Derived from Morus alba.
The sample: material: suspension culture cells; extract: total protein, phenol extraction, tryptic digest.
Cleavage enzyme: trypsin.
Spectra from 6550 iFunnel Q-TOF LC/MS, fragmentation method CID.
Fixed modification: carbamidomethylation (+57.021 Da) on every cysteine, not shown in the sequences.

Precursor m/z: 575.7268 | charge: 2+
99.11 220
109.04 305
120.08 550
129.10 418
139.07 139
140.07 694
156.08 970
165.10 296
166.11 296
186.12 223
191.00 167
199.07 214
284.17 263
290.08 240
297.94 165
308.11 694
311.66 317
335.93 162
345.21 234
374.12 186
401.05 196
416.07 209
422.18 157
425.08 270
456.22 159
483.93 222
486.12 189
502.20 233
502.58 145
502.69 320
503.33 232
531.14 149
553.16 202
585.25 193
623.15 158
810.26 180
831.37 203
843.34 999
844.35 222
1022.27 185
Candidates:
1. FCEEEDGKH - 0.99
Calculated mass: 1149.4397 Da; Bonds covered: 7 of 8; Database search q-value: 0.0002; Protein: Glycine cleavage system H protein (L484_009633, W9RF35); Residues: 147-155
Annotation:
ion	m/z
y1	156.08
y2	284.17
y4	456.22
y5	585.25
y7	843.34
y7++	422.18
y8++	502.20
b2	308.11
b6	810.26
immonium F	120.08